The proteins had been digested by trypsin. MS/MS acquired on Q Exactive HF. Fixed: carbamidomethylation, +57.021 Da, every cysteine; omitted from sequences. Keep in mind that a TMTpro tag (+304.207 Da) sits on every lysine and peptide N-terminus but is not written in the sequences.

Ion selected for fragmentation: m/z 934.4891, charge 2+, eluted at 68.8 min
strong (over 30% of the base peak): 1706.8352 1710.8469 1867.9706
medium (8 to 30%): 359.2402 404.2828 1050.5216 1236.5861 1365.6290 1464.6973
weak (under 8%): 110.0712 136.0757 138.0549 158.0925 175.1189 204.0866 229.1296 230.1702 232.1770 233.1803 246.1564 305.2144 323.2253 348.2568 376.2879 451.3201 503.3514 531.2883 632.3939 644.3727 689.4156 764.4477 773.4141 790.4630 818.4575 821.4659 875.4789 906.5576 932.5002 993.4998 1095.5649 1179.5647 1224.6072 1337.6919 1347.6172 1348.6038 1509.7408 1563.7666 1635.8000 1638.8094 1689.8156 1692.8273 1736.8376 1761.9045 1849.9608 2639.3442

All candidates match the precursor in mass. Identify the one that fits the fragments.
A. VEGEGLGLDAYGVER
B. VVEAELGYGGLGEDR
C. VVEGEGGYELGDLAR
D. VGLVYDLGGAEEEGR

Candidate C, VVEGEGGYELGDLAR. Series b and y, matched ions: 3 for A, 7 for B, 23 for C and 3 for D.

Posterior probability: 99%
Assigned peaks:
y(1) 175.1189
y(2) 246.1564
y(3) 359.2402
y(5) 531.2883
y(6) 644.3727
y(7) 773.4141
y(9) 993.4998
y(10) 1050.5216
y(11) 1179.5647
y(12) 1236.5861
y(13) 1365.6290
y(14) 1464.6973
b(1) 404.2828
b(2) 503.3514
b(3) 632.3939
b(4) 689.4156
b(5) 818.4575
b(6) 875.4789
b(7) 932.5002
b(8) 1095.5649
b(9) 1224.6072
b(10) 1337.6919
b(12) 1509.7408
y(1)-NH3 158.0925
y(2)-NH3 229.1296
y(13)-H2O 1347.6172
y(13)-NH3 1348.6038
a(1) 376.2879
a(5) 790.4630
prec 1867.9706
Y immonium 136.0757
intact tag 305.2144